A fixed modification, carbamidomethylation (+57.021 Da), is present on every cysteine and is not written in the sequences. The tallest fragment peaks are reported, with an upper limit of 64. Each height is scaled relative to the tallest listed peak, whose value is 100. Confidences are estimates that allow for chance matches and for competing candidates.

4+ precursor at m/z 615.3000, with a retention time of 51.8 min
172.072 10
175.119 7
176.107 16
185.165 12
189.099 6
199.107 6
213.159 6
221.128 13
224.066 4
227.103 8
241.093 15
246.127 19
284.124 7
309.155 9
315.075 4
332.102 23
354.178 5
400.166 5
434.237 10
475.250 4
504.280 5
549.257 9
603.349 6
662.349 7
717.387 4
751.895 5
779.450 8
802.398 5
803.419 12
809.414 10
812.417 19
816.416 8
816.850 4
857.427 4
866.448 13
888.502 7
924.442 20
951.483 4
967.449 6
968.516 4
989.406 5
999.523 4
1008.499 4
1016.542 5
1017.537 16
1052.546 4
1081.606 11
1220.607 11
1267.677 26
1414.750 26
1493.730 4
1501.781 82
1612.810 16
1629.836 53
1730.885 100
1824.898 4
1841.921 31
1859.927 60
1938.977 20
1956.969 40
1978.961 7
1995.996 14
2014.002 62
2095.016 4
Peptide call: GNCIGPETQSFWLRPHAQGFR
Estimated probability: 99%
Alternatives: nothing close
Modifications: only the fixed ones
Elemental formula: C109H160N34O30S
Precursor error: -2.1 ppm
Intensity explained: 67%
Measured neutral mass: 2457.171 Da
Marked peaks: 172.072 -> b2; 175.119 -> y1; 199.107 -> int(PE-CO); 227.103 -> int(PE); 284.124 -> int(GPE); 315.075 -> b3-NH3; 332.102 -> b3; 812.417 -> y7; 857.427 -> y14-NH3++; 951.483 -> y8-NH3; 968.516 -> y8; 1081.606 -> y9; 1267.677 -> y10; 1414.750 -> y11; 1501.781 -> y12; 1612.810 -> y13-NH3; 1629.836 -> y13; 1730.885 -> y14; 1841.921 -> y15-H2O; 1859.927 -> y15; 1938.977 -> y16-H2O; 1956.969 -> y16; 1995.996 -> y17-H2O; 2014.002 -> y17
Further peaks fit a co-eluting peptide: FTDGFM[+15.9949]IHSGQPAKDFIDSATR/4 at m/z 615.04, with 434.237 -> y4; 662.349 -> y6; 809.414 -> y7; 924.442 -> y8

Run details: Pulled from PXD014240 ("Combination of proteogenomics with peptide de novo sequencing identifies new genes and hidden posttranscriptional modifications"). Organism(s): Sordaria macrospora. The sample: strain: R19027 (wild type); genotype: wild type; genome: PRJNA391581; material: mycelium; time: 7 days; medium: BMM liquid medium; method: trypsin digestion, pH 8. The peptides come from proteins digested with trypsin.